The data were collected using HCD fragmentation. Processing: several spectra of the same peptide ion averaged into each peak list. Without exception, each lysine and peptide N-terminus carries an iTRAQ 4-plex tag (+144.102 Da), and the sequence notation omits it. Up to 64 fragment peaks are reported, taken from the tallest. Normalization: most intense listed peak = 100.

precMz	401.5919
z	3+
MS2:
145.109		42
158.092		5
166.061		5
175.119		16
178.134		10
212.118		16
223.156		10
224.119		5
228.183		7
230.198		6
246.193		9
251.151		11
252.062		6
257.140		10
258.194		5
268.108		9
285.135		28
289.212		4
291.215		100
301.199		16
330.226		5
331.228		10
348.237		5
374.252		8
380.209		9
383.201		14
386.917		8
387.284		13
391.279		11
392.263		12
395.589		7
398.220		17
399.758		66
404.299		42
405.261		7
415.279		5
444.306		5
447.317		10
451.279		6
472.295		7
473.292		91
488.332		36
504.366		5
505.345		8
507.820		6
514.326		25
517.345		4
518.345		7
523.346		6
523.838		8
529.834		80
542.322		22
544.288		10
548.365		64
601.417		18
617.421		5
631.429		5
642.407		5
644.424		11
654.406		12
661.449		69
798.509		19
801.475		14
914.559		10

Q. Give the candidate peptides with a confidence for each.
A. {"IFHITKR": "secure"}

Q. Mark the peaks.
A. 145.11 intact tag; 158.09 y1-NH3; 175.12 y1; 230.20 a1; 258.19 b1; 331.23 y4^2; 395.59 prec-H2O^3; 398.22 int FHI; 399.76 y5^2; 405.26 b2; 447.32 y2; 473.29 y6^2; 514.33 a3; 542.32 b3; 548.37 y3; 644.42 y4-NH3; 661.45 y4; 798.51 y5

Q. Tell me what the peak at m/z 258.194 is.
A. It is b1 at m/z 258.194: the first residue (I), charge 1+.

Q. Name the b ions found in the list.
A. b1, b2 and b3.